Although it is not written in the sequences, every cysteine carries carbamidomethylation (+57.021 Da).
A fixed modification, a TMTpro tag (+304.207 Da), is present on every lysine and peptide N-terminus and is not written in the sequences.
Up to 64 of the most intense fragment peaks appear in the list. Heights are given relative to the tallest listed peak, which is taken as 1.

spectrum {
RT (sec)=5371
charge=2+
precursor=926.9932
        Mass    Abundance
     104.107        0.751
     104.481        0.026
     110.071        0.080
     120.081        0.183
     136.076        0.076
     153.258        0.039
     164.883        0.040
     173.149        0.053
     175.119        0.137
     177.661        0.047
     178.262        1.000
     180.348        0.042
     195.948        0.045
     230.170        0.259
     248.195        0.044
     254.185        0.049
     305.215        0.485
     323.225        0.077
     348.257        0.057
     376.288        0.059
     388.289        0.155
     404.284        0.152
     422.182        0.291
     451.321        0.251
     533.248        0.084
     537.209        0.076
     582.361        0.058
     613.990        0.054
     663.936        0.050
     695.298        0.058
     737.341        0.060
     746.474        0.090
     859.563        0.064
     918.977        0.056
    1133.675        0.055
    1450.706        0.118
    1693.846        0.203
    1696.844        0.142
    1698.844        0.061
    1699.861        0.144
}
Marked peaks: 175.119 y1; 422.182 y3; 537.209 y4; 404.284 b1; 746.474 b4; 859.563 b5; 376.288 a1; 305.215 tag ion
Candidate peptides:
- VQTIISQLEDSCR 99%
Mods: only the fixed ones
Precursor mass error: +1.8 ppm
Share of listed intensity explained: 23%
Backbone bonds with an ion: 6 of 12
From protein: RING-type E3 ubiquitin transferase (Trim63, F8VPZ1)
Taxon: Mus musculus
Observed mass: 1851.972 Da
Residues the ladder does not order: Q2-I4, S6-E9, S11-C12

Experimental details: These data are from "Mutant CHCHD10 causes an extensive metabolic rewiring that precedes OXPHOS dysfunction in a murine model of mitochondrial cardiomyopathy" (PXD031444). Sample origin: Mus musculus. Proteins were cut into peptides with trypsin. Instrument = Orbitrap Fusion Lumos; fragmentation = HCD.